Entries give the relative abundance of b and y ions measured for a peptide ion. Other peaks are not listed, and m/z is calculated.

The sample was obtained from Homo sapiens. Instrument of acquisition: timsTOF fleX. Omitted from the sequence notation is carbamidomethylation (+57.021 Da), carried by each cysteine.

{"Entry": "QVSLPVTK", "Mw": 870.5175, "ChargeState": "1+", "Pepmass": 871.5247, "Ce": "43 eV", "ms2": [[248.160, 68, "y(2)"], [315.166, 100, "b(3)"], [347.229, 76, "y(3)"], [428.250, 55, "b(4)"], [444.282, 69, "y(4)"], [557.366, 36, "y(5)"], [624.372, 36, "b(6)"], [644.398, 91, "y(6)"], [725.419, 27, "b(7)"], [743.466, 99, "y(7)"]]}

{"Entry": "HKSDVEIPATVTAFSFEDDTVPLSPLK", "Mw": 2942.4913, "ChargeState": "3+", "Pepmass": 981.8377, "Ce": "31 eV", "ms2": [[357.250, 63, "y(3)"], [444.282, 40, "y(4)"], [557.366, 19, "y(5)"], [639.838, 74, "b(12)++"], [654.419, 54, "y(6)"], [675.357, 44, "b(13)++"], [748.891, 66, "b(14)++"], [753.487, 37, "y(7)"], [792.407, 46, "b(15)++"], [809.415, 26, "b(7)"], [854.535, 40, "y(8)"], [883.946, 53, "y(16)++"], [906.468, 31, "b(8)"], [930.462, 43, "b(17)++"], [987.976, 100, "b(18)++"], [1045.489, 46, "b(19)++"], [1068.049, 14, "y(20)++"], [1145.547, 62, "b(21)++"], [1250.616, 54, "b(23)++"], [1294.132, 34, "b(24)++"], [1447.731, 32, "y(13)"]]}

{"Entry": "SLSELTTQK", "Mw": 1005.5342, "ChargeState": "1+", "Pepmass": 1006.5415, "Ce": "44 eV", "ms2": [[376.219, 67, "y(3)"], [417.198, 84, "b(4)"], [477.267, 100, "y(4)"], [530.282, 50, "b(5)"], [590.351, 24, "y(5)"], [631.330, 34, "b(6)"], [719.393, 38, "y(6)"], [732.377, 49, "b(7)"], [806.425, 27, "y(7)"], [860.436, 32, "b(8)"]]}

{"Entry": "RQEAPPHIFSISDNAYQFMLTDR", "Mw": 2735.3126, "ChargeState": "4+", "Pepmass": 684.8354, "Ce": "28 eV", "ms2": [[391.194, 49, "y(3)"], [391.697, 61, "y(6)++"], [408.709, 75, "b(7)++"], [414.210, 39, "b(3)"], [465.251, 55, "b(8)++"], [504.278, 63, "y(4)"], [537.258, 53, "y(8)++"], [538.785, 40, "b(9)++"], [572.776, 58, "y(9)++"], [582.299, 78, "b(5)"], [582.301, 27, "b(10)++"], [635.318, 65, "y(5)"], [638.844, 48, "b(11)++"], [679.352, 15, "b(6)"], [739.873, 36, "b(13)++"], [782.387, 100, "y(6)"], [796.894, 63, "b(14)++"], [816.411, 14, "b(7)"], [832.413, 96, "b(15)++"], [910.445, 97, "y(7)"], [913.945, 40, "b(16)++"], [929.495, 19, "b(8)"], [960.962, 51, "y(16)++"], [977.974, 26, "b(17)++"], [1051.508, 37, "b(18)++"], [1073.508, 39, "y(8)"], [1276.680, 35, "b(11)"]]}

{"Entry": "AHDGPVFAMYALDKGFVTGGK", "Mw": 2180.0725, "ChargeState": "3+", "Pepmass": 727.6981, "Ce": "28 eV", "ms2": [[729.377, 100, "y(14)++"], [910.445, 24, "b(17)++"], [929.482, 48, "y(18)++"], [960.969, 73, "b(18)++"], [1055.525, 42, "y(20)++"]]}

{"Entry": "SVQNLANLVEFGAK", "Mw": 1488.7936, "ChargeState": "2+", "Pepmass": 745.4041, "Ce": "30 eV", "ms2": [[275.171, 44, "y(3)"], [315.166, 50, "b(3)"], [422.240, 38, "y(4)"], [429.209, 37, "b(4)"], [542.293, 100, "b(5)"], [551.282, 50, "y(5)"], [613.330, 39, "b(6)"], [650.351, 45, "y(6)"], [727.373, 24, "b(7)"], [763.435, 45, "y(7)"], [840.457, 46, "b(8)"], [877.478, 43, "y(8)"], [939.526, 42, "b(9)"], [948.515, 40, "y(9)"], [1061.599, 59, "y(10)"], [1175.642, 25, "y(11)"], [1215.637, 30, "b(11)"], [1303.700, 45, "y(12)"]]}

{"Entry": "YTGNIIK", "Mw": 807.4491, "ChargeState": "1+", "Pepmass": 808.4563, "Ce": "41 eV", "ms2": [[260.197, 100, "y(2)"], [373.281, 71, "y(3)"], [436.183, 12, "b(4)"], [487.324, 65, "y(4)"], [544.345, 81, "y(5)"], [549.267, 89, "b(5)"], [645.393, 48, "y(6)"], [662.351, 58, "b(6)"]]}

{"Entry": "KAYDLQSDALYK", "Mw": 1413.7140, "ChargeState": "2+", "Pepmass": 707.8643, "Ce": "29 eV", "ms2": [[310.176, 77, "y(2)"], [478.230, 85, "b(4)"], [494.297, 100, "y(4)"], [591.314, 82, "b(5)"], [719.372, 73, "b(6)"], [824.415, 48, "y(7)"], [921.431, 77, "b(8)"], [937.499, 74, "y(8)"], [992.468, 38, "b(9)"], [1052.526, 49, "y(9)"], [1105.552, 49, "b(10)"]]}

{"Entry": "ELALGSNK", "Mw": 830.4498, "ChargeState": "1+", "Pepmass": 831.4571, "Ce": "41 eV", "ms2": [[243.134, 38, "b(2)"], [314.171, 79, "b(3)"], [348.188, 48, "y(3)"], [427.255, 57, "b(4)"], [518.293, 100, "y(5)"], [571.309, 59, "b(6)"], [589.330, 61, "y(6)"], [685.352, 33, "b(7)"], [702.414, 41, "y(7)"]]}

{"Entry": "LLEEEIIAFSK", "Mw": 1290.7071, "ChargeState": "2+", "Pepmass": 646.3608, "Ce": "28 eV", "ms2": [[227.175, 59, "b(2)"], [356.218, 44, "b(3)"], [381.213, 100, "y(3)"], [452.250, 30, "y(4)"], [485.261, 27, "b(4)"], [565.334, 67, "y(5)"], [614.303, 44, "b(5)"], [678.419, 28, "y(6)"], [727.387, 85, "b(6)"], [807.461, 30, "y(7)"], [840.471, 42, "b(7)"], [911.508, 30, "b(8)"], [936.504, 85, "y(8)"], [1065.546, 49, "y(9)"], [1178.630, 41, "y(10)"]]}

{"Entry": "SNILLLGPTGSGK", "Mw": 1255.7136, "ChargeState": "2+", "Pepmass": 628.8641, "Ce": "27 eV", "ms2": [[348.188, 77, "y(4)"], [428.250, 97, "b(4)"], [541.334, 68, "b(5)"], [546.288, 71, "y(6)"], [603.310, 100, "y(7)"], [654.418, 73, "b(6)"], [711.440, 77, "b(7)"], [716.394, 60, "y(8)"], [829.478, 51, "y(9)"], [909.540, 69, "b(9)"], [942.562, 67, "y(10)"], [1055.646, 46, "y(11)"]]}

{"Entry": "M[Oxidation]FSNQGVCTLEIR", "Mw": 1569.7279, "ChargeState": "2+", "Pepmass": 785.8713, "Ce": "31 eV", "ms2": [[295.111, 32, "b(2)"], [417.246, 60, "y(3)"], [496.186, 75, "b(4)"], [624.245, 73, "b(5)"], [681.266, 100, "b(6)"], [791.408, 11, "y(6)"], [947.498, 41, "y(8)"], [1154.497, 69, "b(10)"], [1189.599, 79, "y(10)"], [1283.539, 28, "b(11)"]]}

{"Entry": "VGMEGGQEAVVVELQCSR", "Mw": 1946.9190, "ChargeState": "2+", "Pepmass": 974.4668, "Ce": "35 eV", "ms2": [[474.202, 75, "b(5)"], [550.240, 80, "y(4)"], [663.324, 34, "y(5)"], [788.324, 68, "b(8)"], [792.367, 69, "y(6)"], [859.361, 89, "b(9)"], [891.435, 86, "y(7)"], [958.430, 74, "b(10)"], [990.504, 44, "y(8)"], [1057.498, 82, "b(11)"], [1156.567, 13, "b(12)"], [1160.609, 75, "y(10)"], [1398.693, 100, "b(14)"]]}

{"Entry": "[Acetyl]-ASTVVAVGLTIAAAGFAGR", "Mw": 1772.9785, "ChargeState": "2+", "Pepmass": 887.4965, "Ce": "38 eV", "ms2": [[303.178, 29, "y(3)"], [401.203, 45, "b(4)"], [450.246, 30, "y(4)"], [500.271, 89, "b(5)"], [507.267, 39, "y(5)"], [571.309, 94, "b(6)"], [578.305, 21, "y(6)"], [649.342, 100, "y(7)"], [670.377, 46, "b(7)"], [720.379, 53, "y(8)"], [727.398, 40, "b(8)"], [833.463, 70, "y(9)"], [840.483, 52, "b(9)"], [934.510, 41, "y(10)"], [941.530, 56, "b(10)"], [1047.595, 21, "y(11)"], [1054.614, 27, "b(11)"], [1104.616, 83, "y(12)"], [1125.651, 27, "b(12)"], [1196.688, 18, "b(13)"], [1203.684, 9, "y(13)"], [1274.722, 18, "y(14)"], [1373.790, 20, "y(15)"]]}